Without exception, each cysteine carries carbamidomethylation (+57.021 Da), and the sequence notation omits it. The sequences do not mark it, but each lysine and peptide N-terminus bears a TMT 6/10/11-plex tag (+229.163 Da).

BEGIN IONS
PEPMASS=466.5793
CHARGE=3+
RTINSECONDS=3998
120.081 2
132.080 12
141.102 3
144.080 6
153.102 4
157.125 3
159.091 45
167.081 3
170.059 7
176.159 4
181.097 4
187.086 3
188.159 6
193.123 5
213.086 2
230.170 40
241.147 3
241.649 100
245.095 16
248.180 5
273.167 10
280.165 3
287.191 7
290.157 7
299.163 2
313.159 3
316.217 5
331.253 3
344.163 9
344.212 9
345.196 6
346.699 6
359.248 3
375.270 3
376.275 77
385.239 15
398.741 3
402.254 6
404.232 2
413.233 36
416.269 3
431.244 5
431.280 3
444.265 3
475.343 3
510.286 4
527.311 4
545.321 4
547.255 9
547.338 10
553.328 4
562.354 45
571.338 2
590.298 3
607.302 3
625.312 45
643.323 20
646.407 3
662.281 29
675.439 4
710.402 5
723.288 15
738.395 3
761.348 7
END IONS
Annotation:
- y1, 376.28
- b5-H3PO4, 625.31
- Imm-W, 159.09
- y2, 562.35
- cleaved tag, 230.17
- b3-H3PO4, 413.23
- b5, 723.29
- y2-NH3++, 273.17
- b2, 344.21
- b1, 287.19
- a2, 316.22
- b4-H3PO4, 510.29
- y3, 675.44
- b6-H3PO4, 738.40
- y5++, 444.27
- y1-NH3, 359.25
- PD internal, 213.09
Proposed sequence: GGS[+79.9663]PDLWK (prob. 99%)
Mods: phosphorylation on S3 | Calculated monoisotopic mass: 1396.7158 Da | Share of listed intensity explained: 49% | Backbone bonds with an ion: 6 of 7 | Order not fixed by the main ion series: P4-D5

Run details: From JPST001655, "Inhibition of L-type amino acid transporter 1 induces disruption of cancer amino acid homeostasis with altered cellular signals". The sample was prepared from Homo sapiens. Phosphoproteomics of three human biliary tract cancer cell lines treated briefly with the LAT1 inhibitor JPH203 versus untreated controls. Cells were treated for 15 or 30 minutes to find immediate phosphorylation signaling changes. Conditions of this sample: material: biliary tract cancer cells; strain: KKU-213; time: 30 min; extract: Fe(III)-IMAC phosphopeptide enrichment. Proteolysis: trypsin. Data were collected on Q Exactive.